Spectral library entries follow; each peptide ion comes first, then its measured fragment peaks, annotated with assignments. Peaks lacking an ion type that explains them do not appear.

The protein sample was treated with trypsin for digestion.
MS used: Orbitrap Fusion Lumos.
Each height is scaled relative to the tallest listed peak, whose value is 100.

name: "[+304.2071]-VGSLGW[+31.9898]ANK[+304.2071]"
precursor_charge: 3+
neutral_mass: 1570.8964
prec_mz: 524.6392
Mz: [276.098, 305.214, 376.287, 404.283, 451.320, 461.303, 520.341, 530.324, 548.336, 565.363, 619.374, 633.425, 636.400, 643.409, 661.420, 718.440, 854.465, 908.512, 911.492, 936.508]
rel_int: [9, 32, 9, 27, 58, 31, 17, 18, 100, 62, 12, 19, 25, 13, 43, 29, 4, 3, 5, 16]
assignment: ["int GW[+31.9898]", "tag ion", "a_1", "b_1", "y_1", "b_2", "a_3", "b_3-H2O", "b_3", "y_2", "y_3-NH3", "a_4", "y_3", "b_4-H2O", "b_4", "b_5", "y_4", "a_6", "y_5", "b_6"]
Certainty: 0.90

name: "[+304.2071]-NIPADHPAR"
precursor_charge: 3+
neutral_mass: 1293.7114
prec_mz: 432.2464
Mz: [110.071, 175.119, 240.637, 246.157, 253.093, 284.124, 305.216, 326.182, 343.209, 382.197, 391.266, 419.260, 421.182, 480.267, 504.348, 532.343, 595.294, 666.333, 746.359, 763.384, 798.433, 815.459]
rel_int: [33, 14, 5, 3, 6, 8, 8, 10, 51, 11, 10, 100, 5, 66, 15, 40, 13, 21, 4, 36, 3, 10]
assignment: ["imm. H", "y_1", "y_4++", "y_2", "int DH", "int PAD", "tag ion", "y_3-NH3", "y_3", "y_7++", "a_1", "b_1", "int PADH", "y_4", "a_2", "b_2", "y_5", "y_6", "y_7-NH3", "y_7", "b_5-NH3", "b_5"]
Certainty: 0.90

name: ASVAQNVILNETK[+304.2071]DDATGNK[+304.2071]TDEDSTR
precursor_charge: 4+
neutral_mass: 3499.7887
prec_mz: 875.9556
Mz: [200.103, 214.118, 240.134, 243.108, 258.144, 299.171, 314.146, 327.202, 329.181, 342.177, 363.198, 413.213, 439.230, 455.261, 457.239, 478.225, 553.271, 554.255, 571.280, 607.267, 628.326, 652.341, 653.325, 670.351, 685.347, 713.858, 722.294, 754.387, 764.381, 788.070, 799.900, 831.085, 857.413, 869.098, 906.793, 914.926, 944.488, 977.510, 1015.525, 1181.596, 1359.688, 1416.227, 1426.712, 1509.748, 1527.745, 1598.792, 1713.818, 1828.837]
rel_int: [17, 11, 55, 10, 30, 6, 18, 9, 27, 13, 51, 18, 5, 3, 7, 10, 6, 16, 9, 38, 4, 7, 8, 16, 4, 13, 6, 8, 11, 25, 47, 17, 32, 62, 72, 18, 100, 27, 34, 7, 16, 9, 6, 4, 5, 9, 4, 3]
assignment: ["int AQ", "int NV", "b_3-H2O", "int QN", "b_3", "int VAQ", "int AQN", "int NVI", "b_4", "int QNV", "y_3", "int VAQN", "b_5-H2O", "int QNVI", "b_5", "y_4", "b_6-H2O", "b_6-NH3", "b_6", "y_5", "y_8++", "b_7-H2O", "b_7-NH3", "b_7", "y_9++", "y_10++", "y_6", "y_15+++", "y_11++", "y_16+++", "y_12++", "y_17+++", "y_13++", "y_18+++", "y_19+++", "y_14++", "y_20+++", "y_21+++", "y_22+++", "y_16++", "y_19++", "y_20++", "y_10", "y_11-H2O", "y_11", "y_12", "y_13", "y_14"]
Certainty: 0.99

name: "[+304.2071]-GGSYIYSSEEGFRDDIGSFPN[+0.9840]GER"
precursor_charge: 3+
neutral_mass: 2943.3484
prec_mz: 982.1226
Mz: [175.118, 361.181, 506.285, 556.233, 573.258, 669.346, 782.429, 784.351, 864.380, 945.492, 976.442, 977.462, 984.445, 1092.489, 1207.517, 1248.595, 1292.594]
rel_int: [14, 100, 6, 8, 13, 8, 12, 11, 7, 8, 8, 26, 17, 11, 5, 5, 9]
assignment: ["y_1", "y_3", "b_3", "y_5-NH3", "y_5", "b_4", "b_5", "y_14++", "y_8", "b_6", "prec-NH3+++", "y_9", "b_15++", "y_10", "y_11", "b_9", "b_21++"]
Certainty: 0.99